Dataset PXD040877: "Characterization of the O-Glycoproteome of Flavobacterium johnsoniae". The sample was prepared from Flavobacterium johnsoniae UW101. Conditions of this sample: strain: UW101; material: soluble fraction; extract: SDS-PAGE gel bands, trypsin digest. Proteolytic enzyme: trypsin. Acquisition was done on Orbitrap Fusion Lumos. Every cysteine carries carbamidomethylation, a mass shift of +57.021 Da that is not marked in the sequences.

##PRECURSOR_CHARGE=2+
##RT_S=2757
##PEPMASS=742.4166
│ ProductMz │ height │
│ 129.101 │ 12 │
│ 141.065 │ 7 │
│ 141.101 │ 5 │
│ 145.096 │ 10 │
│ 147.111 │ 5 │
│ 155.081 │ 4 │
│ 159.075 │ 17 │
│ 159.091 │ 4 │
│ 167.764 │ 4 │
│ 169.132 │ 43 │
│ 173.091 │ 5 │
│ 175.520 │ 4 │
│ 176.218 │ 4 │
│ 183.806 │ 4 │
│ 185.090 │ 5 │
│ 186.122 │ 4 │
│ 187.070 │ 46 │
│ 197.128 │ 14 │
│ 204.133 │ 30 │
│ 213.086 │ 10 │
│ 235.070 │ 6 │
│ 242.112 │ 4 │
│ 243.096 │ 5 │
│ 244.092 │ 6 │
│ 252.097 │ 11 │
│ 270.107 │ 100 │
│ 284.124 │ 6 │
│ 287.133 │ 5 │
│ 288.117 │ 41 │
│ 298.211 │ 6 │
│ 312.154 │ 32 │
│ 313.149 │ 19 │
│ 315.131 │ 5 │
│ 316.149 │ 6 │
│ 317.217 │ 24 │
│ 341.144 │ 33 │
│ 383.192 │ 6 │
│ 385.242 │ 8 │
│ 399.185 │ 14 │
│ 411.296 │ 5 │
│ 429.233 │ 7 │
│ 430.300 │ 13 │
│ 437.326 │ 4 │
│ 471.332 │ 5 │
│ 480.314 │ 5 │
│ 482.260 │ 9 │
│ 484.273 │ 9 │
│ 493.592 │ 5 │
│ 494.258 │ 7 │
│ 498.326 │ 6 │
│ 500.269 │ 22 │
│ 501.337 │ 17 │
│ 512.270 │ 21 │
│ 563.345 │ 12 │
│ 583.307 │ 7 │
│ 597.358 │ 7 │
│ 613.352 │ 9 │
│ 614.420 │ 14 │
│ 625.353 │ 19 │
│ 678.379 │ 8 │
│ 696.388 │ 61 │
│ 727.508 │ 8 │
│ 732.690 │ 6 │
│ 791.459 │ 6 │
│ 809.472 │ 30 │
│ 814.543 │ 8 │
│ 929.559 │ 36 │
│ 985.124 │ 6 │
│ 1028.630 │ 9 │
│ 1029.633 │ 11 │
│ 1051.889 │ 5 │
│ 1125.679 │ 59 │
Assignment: GETAPVDSLLAIIGK
P(correct): 0.99
Runners-up: none in contention
Modifications: none
Chemical formula: C66H114N16O22
Bond coverage: 13 of 14
Source protein: Dihydrolipoamide acetyltransferase component of pyruvate dehydrogenase complex (Fjoh_1552, A5FJN7)
Residues: 64-78
Taxon: Flavobacterium johnsoniae
Termini: one end was not made by the enzyme
Residues the ladder does not order: G1-E2
Ions assigned: [(129.101, "y1-H2O"), (145.096, "int(TA-CO)"), (147.111, "y1"), (155.081, "int(TA-H2O)"), (159.075, "a2"), (169.132, "int(PV-CO)"), (173.091, "int(TA)"), (186.122, "y2-H2O"), (187.070, "b2"), (197.128, "int(PV)"), (204.133, "y2"), (270.107, "b3-H2O"), (288.117, "b3"), (298.211, "int(LLA)"), (312.154, "int(PVD)"), (316.149, "int(DSL)"), (317.217, "y3"), (341.144, "b4-H2O"), (383.192, "int(APVD)"), (385.242, "int(SLLA)"), (399.185, "int(ETAP)"), (411.296, "int(LLAI)"), (429.233, "int(DSLL)"), (430.300, "y4"), (501.337, "y5"), (512.270, "int(PVDSL)"), (563.345, "y11 2+"), (614.420, "y6"), (625.353, "int(PVDSLL)"), (727.508, "y7"), (814.543, "y8"), (929.559, "y9"), (1028.630, "y10"), (1029.633, "y10 isotope"), (1125.679, "y11")]